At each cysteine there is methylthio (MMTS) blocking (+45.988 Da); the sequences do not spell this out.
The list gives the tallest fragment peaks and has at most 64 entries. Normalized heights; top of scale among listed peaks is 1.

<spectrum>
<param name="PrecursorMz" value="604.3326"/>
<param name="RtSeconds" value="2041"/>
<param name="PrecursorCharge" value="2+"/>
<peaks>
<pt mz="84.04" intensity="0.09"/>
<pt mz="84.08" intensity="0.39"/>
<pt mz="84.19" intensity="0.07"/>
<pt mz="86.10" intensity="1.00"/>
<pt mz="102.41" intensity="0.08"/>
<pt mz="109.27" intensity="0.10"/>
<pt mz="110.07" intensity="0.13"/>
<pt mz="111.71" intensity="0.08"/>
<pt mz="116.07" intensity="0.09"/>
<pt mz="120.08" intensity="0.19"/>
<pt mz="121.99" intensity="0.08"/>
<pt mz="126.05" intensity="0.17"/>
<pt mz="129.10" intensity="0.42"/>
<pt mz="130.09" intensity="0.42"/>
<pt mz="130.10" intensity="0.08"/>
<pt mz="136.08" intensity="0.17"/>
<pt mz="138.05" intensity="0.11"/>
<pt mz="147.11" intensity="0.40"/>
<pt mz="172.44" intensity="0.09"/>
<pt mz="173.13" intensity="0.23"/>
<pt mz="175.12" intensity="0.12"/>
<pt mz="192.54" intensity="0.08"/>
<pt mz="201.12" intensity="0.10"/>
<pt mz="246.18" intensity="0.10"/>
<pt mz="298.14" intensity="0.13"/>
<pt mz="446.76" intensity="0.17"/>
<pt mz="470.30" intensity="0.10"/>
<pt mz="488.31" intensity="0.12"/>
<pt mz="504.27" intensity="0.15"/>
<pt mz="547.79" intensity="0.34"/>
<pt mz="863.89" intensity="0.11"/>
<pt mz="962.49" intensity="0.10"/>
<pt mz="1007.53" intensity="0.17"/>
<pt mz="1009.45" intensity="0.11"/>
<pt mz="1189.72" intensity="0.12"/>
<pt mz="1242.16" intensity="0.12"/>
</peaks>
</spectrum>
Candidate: LSDFEKELVK - high, 99%
Mods: none; Monoisotopic mass: 1206.6496 Da; Share of listed intensity explained: 70%; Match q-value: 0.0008; Protein's organism: Diaphorina citri; Measured neutral mass: 1206.651 Da
Ion assignments:
* 86.10 = immonium L/I
* 130.09 = y1-NH3+
* 129.10 = y1-H2O+
* 147.11 = y1+
* 84.08 = immonium K-NH3
* 547.79 = y9++
* 173.13 = a2+
* 120.08 = immonium F
* 1007.53 = y8+
* 446.76 = y7++
* 504.27 = y8++
* 298.14 = b3-H2O+
* 488.31 = y4+
* 962.49 = b8+
* 246.18 = y2+
* 201.12 = b2+
* 470.30 = y4-H2O+
* 84.04 = immonium E-H2O

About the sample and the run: The sample was prepared from Diaphorina citri. Protein digestion was performed with trypsin. MS/MS acquired on Q Exactive.